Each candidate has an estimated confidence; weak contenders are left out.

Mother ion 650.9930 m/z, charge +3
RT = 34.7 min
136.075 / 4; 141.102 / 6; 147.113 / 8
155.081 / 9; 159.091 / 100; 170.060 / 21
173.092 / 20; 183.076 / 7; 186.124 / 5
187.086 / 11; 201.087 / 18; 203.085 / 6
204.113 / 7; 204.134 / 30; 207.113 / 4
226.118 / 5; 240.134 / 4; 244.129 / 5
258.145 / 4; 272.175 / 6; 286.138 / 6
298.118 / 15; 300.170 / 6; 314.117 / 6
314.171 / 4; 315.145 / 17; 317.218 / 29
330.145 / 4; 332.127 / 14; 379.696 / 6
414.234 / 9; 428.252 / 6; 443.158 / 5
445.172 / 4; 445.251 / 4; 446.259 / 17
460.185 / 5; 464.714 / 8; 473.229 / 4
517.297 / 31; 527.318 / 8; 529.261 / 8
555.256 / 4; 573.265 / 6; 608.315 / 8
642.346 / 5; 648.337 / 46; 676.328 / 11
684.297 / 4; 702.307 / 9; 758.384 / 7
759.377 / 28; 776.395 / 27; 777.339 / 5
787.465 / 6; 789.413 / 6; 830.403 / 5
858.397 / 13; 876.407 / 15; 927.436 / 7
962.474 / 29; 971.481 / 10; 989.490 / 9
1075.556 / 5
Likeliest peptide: EAFDKEGVIWQMAELGK [0.99]
Elemental formula: C88H135N21O27S; Calculated mass: 1949.9557 Da; Matched intensity: 74%; Cleavages seen: 11 of 16; Protein match: M18 family aminopeptidase (lap, B5Y7J5); Organism: Coprothermobacter proteolyticus; Order not shown by the fragments: E1-A2, F3-G7
Ions assigned:
- 147.113: y1
- 159.091: imm(W)
- 173.092: a2
- 183.076: b2-H2O
- 186.124: y2-H2O
- 201.087: b2
- 203.085: internal MA
- 204.134: y2
- 240.134: internal KE-H2O
- 244.129: internal DK
- 258.145: internal KE
- 272.175: internal IW-CO
- 286.138: internal EGV
- 300.170: internal IW
- 314.117: internal MAE-H2O
- 314.171: internal AEL
- 315.145: internal WQ
- 317.218: y3
- 330.145: b3-H2O
- 332.127: internal MAE
- 379.696: y7-H2O(2+)
- 414.234: internal KEGV
- 428.252: y4-H2O
- 445.172: b4-H2O
- 446.259: y4
- 460.185: internal QMAE
- 473.229: y8-NH3(2+)
- 517.297: y5
- 573.265: b5-H2O
- 648.337: y6
- 702.307: b6-H2O
- 758.384: y7-H2O
- 776.395: y7
- 777.339: b7
- 858.397: b8-H2O
- 876.407: b8
- 962.474: y8
- 971.481: b9-H2O
- 989.490: b9
- 1075.556: y9

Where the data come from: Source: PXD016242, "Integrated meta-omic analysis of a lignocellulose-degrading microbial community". Sample details: organism: SEM1b microbial consortium (Ruminiclostridium thermocellum, Coprothermobacter proteolyticus, Methanothermobacter thermautotrophicus and others); material: cells from culture; medium: spruce cellulose medium; time: 18 h. The proteins underwent trypsin digestion. Instrument used: Q Exactive. Fragmentation used: HCD.